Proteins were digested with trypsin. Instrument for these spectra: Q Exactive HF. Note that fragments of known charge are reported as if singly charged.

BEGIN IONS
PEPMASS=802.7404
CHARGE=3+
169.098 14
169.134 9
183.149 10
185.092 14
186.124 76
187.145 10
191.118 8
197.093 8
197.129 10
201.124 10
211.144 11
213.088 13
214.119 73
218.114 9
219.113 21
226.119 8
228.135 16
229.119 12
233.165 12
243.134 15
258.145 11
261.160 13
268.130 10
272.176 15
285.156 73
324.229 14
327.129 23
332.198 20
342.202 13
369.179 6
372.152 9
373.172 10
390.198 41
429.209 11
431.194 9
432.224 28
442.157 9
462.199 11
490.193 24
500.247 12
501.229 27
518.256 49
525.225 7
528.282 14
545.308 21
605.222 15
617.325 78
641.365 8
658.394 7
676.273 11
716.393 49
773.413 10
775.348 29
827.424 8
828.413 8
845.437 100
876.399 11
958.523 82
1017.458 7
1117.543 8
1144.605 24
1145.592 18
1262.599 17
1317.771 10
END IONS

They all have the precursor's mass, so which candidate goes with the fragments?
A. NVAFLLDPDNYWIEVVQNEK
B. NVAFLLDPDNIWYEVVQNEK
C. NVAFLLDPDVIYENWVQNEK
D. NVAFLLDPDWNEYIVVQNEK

A

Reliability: firm
Fragment assignments: 185.092 is internal-DP-28; 186.124 is a(2); 191.118 is internal-AF-28; 197.093 is b(2)-17; 201.124 is internal-LD-28; 213.088 is internal-DP; 214.119 is b(2); 219.113 is internal-AF; 228.135 is internal-VQ; 229.119 is internal-LD; 233.165 is internal-FL-28; 243.134 is internal-IE; 258.145 is y(2)-18; 261.160 is internal-FL; 268.130 is b(3)-17; 285.156 is b(3); 327.129 is internal-PDN; 332.198 is internal-AFL; 342.202 is internal-LLD; 372.152 is internal-QNE; 373.172 is y(3)-17; 390.198 is y(3); 432.224 is b(4); 442.157 is internal-DPDN; 490.193 is internal-PDNY; 500.247 is y(4)-18; 501.229 is y(4)-17; 518.256 is y(4); 528.282 is b(5)-17; 545.308 is b(5); 617.325 is y(5); 641.365 is b(6)-17; 658.394 is b(6); 676.273 is internal-PDNYW; 716.393 is y(6); 773.413 is b(7); 827.424 is y(7)-18; 828.413 is y(7)-17; 845.437 is y(7); 958.523 is y(8); 1144.605 is y(9); 1262.599 is b(11)